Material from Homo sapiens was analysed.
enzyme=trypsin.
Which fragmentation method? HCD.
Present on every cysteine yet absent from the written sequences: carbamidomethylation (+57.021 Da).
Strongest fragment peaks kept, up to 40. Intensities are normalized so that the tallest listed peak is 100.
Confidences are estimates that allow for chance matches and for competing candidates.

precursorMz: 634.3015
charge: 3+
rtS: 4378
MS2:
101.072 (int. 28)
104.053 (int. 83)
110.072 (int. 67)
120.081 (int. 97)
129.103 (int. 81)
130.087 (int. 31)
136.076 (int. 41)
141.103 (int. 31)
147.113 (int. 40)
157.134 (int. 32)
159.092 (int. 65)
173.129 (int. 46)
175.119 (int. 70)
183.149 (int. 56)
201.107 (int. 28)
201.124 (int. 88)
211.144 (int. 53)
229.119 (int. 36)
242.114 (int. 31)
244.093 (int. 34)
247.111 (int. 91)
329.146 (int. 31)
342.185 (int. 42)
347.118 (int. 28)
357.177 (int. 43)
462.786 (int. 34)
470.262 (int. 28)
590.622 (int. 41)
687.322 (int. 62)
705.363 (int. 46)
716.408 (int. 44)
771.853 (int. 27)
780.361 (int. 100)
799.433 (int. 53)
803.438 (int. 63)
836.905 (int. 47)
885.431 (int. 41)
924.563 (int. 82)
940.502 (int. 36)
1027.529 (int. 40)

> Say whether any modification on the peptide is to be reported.
None to report.

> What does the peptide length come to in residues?
16 amino acid residues.

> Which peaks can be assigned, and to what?
175.12 is y1 +R, 716.41 is y7, 803.44 is y8 +S, 940.50 is y9 +H, 1027.53 is y10 +S, 687.32 is y12(2+) +CW, 780.36 is y13(2+) +W, 836.91 is y14(2+) +L, 885.43 is y15(2+) +P, 590.62 is y15(3+), 342.19 is b3 +MPL, 771.85 is y13-NH3(2+), 201.11 is a2, 183.15 is internal PL-CO, 211.14 is internal PL, 347.12 is internal WC, 104.05 is imm. M, 110.07 is imm. H, 159.09 is imm. W

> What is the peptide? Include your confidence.
MPLWCWSHSNGSALVR (99%)